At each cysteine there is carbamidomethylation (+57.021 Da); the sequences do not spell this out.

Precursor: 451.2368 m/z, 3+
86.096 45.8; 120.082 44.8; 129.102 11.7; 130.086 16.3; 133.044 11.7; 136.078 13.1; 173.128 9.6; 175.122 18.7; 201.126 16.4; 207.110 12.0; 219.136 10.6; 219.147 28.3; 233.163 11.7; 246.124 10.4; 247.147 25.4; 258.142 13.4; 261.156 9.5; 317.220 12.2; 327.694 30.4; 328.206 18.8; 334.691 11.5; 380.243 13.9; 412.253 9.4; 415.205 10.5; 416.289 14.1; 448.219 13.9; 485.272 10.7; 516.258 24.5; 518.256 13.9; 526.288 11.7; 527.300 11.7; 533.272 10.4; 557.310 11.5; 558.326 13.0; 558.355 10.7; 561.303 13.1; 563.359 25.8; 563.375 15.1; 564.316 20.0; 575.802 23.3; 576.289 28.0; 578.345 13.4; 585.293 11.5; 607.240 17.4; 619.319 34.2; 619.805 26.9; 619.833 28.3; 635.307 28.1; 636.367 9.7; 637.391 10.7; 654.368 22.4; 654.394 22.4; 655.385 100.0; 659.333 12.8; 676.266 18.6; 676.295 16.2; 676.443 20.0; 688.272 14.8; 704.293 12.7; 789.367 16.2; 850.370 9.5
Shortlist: {"RNSGTCLFVAVK": "90%"}
Modifications: only the fixed ones
Formula: C58H98N18O17S
Calculated mass: 1350.7078 Da
Precursor mass error: -14.2 ppm
Bonds covered: 7 of 11
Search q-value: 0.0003
Organism: Homo sapiens
Neutral mass: 1350.689 Da
Residues whose order the peaks leave open: R1-N2, S3-G4, A10-K12
Fragment assignments:
  86.096 imm L/I
  120.082 imm F
  129.102 y1-H2O
  130.086 y1-NH3
  133.044 imm C(cam)
  136.078 b2 2+
  317.220 y3
  415.205 b4
  416.289 y4
  516.258 b5
  518.256 b9 2+
  563.359 y5
  676.295 b6
  676.443 y6
  789.367 b7

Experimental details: In terms of species, the sample is from Homo sapiens. Enzyme: trypsin. The mass spectrometer was TripleTOF 5600.